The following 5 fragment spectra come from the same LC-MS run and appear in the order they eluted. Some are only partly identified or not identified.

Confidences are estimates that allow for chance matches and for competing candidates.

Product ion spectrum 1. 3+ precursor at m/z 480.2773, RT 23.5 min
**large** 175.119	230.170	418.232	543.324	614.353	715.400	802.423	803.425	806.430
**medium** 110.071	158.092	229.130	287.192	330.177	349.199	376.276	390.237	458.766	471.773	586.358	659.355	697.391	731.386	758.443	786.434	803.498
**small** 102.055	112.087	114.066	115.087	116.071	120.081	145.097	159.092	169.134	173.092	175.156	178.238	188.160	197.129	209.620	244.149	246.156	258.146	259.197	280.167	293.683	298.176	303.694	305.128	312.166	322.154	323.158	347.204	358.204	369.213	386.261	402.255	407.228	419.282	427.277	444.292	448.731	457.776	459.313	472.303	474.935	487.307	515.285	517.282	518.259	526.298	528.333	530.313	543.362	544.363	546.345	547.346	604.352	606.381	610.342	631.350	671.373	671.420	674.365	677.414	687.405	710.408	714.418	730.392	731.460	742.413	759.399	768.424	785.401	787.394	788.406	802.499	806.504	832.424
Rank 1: not identified
Neutral mass: 1437.810 Da

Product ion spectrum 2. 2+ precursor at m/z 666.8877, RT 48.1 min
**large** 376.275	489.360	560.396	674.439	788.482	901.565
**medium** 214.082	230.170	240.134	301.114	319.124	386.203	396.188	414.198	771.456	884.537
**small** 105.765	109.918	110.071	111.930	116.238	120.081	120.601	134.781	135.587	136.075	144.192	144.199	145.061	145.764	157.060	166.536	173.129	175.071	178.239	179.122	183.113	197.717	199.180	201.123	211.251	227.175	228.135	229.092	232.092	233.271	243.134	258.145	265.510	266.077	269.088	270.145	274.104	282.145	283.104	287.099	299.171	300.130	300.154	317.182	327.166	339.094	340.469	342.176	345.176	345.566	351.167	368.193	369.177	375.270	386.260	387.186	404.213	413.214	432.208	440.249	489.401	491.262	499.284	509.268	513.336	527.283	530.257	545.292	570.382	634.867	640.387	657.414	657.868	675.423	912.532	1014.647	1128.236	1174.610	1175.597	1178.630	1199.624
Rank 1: SSGSLLNNAIK(tmt) - almost certain
PTMs: a TMT 6/10/11-plex tag on K11
Molecular formula: C54[13C]4H102N15[15N]O19
Error: -0.2 ppm
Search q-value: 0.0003
Neutral mass: 1331.761 Da
Order taken from the database: none
Peak identities:
internal-SG	145.061
b2-H2O	157.060
internal-SL-CO	173.129
b2	175.071
internal-SL-H2O	183.113
internal-LL-CO	199.180
internal-SL	201.123
b3-H2O	214.082
internal-LL	227.175
internal-LN	228.135
internal-NN	229.092
whole tag	230.170
b3	232.092
internal-GSL-H2O	240.134
internal-GSL	258.145
internal-NAI	299.171
internal-NNA	300.130
b4-H2O	301.114
b4	319.124
internal-LNN	342.176
internal-SGSL	345.176
y1	376.275
a5	404.213
internal-LNNA	413.214
b5-H2O	414.198
b5	432.208
y2	489.360
b6-H2O	527.283
b6	545.292
y3	560.396
y4-NH3	657.414
y4	674.439
y5-NH3	771.456
y5	788.482
y6-NH3	884.537
y6	901.565
y7	1014.647

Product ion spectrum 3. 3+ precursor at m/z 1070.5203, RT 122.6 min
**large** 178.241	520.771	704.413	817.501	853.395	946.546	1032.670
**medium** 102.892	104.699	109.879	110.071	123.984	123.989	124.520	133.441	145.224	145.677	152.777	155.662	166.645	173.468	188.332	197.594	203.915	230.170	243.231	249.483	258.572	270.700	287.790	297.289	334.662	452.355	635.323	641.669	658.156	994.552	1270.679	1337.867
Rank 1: (tmt)-EFESMGSESDIFTHLGEHELPSSGK(tmt) with an M+1 precursor - about even
Neutral mass: 3208.539 Da (M+1 peak)
Peak identities:
Imm-H	110.071
whole tag	230.170
b3	635.323
y5	704.413
y6	817.501
b5	853.395
y7	946.546

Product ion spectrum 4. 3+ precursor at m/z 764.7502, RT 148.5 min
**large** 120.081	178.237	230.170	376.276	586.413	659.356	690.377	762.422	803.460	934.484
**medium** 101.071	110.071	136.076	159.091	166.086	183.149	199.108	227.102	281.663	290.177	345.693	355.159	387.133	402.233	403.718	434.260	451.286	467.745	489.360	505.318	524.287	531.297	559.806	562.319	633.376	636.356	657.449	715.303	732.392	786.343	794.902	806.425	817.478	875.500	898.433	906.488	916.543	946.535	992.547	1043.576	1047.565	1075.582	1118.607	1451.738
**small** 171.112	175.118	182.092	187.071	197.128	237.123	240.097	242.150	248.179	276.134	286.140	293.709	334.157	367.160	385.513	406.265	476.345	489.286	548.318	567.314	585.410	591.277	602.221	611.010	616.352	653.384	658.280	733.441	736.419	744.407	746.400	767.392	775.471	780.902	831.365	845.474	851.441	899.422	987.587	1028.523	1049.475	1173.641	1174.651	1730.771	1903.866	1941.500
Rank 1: (tmt)-ATEQFQLAVEALEQEK(tmt) - highly likely
PTMs: a TMT 6/10/11-plex tag on the N-terminus and a TMT 6/10/11-plex tag on K16
Molecular formula: C96[13C]8H168N22[15N]2O33
Error: -5.5 ppm
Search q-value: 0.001
Neutral mass: 2291.229 Da
Order taken from the database: A1-E3
Peak identities:
Imm-Q	101.071
Imm-F	120.081
whole tag	230.170
y1	376.276
y2	505.318
b3	531.297
y3-NH3	616.352
y3	633.376
b4	659.356
y4-H2O	744.407
y4	762.422
b5	806.425
y5	875.500
a6	906.488
b6	934.484
y6	946.535
b7	1047.565
y7	1075.582
b8	1118.607
y8	1174.651

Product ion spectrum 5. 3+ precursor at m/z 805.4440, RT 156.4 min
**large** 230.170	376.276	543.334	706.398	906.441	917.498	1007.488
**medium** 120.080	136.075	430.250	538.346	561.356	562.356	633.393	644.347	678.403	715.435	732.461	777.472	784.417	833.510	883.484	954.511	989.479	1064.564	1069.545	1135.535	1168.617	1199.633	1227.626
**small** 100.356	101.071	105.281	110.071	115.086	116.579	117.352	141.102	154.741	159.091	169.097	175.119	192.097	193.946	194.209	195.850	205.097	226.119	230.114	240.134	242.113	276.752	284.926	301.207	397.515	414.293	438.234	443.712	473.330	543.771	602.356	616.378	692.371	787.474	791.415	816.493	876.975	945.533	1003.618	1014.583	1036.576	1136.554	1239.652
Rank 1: (tmt)-VC(cam)LISDFYPSGLTVAWK(tmt) - almost certain
PTMs: a TMT 6/10/11-plex tag on the N-terminus, carbamidomethylation on C2 and a TMT 6/10/11-plex tag on K17
Molecular formula: C108[13C]8H178N22[15N]2O29S
Error: -0.8 ppm
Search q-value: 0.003
Neutral mass: 2413.310 Da
Specificity: one end was not made by the enzyme
Order taken from the database: V1-L3, S5-D6, P9-S10, G11-L12
Peak identities:
Imm-F	120.080
Imm-Y	136.075
Imm-W	159.091
whole tag	230.170
internal-PSG	242.113
y1	376.276
y2	562.356
b3	602.356
y3	633.393
b4	715.435
y4	732.461
y5	833.510
b6	917.498
y7	1003.618
a7	1036.576
b7	1064.564
a8	1199.633
b8	1227.626

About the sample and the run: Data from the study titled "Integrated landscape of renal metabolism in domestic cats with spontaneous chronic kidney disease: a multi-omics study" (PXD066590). Material from Felis catus was analysed. Sample conditions: material: kidney medulla. For digestion, trypsin was used. What were the spectra measured on? Orbitrap Fusion Lumos.